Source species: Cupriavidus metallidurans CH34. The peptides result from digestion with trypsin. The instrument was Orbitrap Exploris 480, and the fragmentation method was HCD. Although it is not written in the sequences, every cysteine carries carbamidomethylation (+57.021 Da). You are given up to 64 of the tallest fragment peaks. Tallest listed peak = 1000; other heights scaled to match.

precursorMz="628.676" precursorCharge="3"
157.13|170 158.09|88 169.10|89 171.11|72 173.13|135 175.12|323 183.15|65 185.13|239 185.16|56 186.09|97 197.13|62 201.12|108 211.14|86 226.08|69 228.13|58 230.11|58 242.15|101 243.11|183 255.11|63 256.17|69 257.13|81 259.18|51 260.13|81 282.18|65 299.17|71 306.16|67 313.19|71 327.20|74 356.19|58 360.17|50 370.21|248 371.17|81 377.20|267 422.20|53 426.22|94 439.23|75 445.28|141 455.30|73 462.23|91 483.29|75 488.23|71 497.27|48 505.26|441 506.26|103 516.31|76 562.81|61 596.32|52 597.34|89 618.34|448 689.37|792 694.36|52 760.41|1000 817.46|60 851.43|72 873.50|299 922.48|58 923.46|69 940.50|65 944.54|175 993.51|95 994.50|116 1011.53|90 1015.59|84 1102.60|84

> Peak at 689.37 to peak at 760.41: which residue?
A residue mass of 71.04, that of alanine (A), matches the observed gap of 71.04.

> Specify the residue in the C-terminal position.
Arginine, R.

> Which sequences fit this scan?
GANQLLNASAALAALQAMR
Match probability: 99%

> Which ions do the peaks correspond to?
AL-CO internal 157.13
y1-NH3 158.09
y1 175.12
AL internal 185.13
AN internal 186.09
b3-NH3 226.08
LN internal 228.13
ASA internal 230.11
QL internal 242.15
b3 243.11
AAL internal 256.17
LNA internal 299.17
y2 306.16
ALQ internal 313.19
AALA internal 327.20
NQL internal 356.19
y3-NH3 360.17
b4 371.17
y3 377.20
y4-NH3 488.23
y4 505.26
b6 597.34
y5 618.34
y6 689.37
b7-NH3 694.36
y7 760.41
b9-H2O 851.43
y8 873.50
b10-H2O 922.48
b10-NH3 923.46
b10 940.50
y9 944.54
b11-H2O 993.51
b11-NH3 994.50
b11 1011.53
y10 1015.59
y11 1102.60

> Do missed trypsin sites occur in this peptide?
Missed sites: 0.